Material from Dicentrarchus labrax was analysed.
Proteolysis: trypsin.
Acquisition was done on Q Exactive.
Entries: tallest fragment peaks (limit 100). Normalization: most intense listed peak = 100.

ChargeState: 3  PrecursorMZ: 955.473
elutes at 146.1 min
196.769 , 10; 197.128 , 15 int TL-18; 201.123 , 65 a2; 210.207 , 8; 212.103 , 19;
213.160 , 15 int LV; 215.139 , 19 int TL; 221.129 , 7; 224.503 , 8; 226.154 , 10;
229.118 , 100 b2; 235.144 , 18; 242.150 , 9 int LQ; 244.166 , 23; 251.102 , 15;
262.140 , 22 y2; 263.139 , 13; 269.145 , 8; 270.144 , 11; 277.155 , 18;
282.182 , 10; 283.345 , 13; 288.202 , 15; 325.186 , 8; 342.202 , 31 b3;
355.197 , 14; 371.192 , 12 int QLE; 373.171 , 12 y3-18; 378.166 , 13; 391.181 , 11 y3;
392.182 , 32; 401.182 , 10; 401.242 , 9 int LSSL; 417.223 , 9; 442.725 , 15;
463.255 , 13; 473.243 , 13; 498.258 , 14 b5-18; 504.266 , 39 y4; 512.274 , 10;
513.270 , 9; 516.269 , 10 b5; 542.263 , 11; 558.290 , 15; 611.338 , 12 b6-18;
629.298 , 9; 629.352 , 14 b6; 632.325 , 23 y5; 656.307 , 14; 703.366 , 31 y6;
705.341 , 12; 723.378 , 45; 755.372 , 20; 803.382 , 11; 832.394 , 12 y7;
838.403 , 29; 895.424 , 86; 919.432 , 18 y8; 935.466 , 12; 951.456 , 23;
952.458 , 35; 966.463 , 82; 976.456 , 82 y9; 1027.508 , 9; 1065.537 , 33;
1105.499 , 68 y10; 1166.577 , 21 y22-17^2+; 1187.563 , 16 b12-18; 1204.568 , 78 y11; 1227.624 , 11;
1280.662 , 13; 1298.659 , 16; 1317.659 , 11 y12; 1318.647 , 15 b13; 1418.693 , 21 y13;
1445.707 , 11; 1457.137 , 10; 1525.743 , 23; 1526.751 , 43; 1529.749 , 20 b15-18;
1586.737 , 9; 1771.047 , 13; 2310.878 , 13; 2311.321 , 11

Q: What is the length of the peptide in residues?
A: 27 residues long.

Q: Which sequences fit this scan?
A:
  VELSSLMETSAGLQTLVEGSEAQLEDK, probability 0.99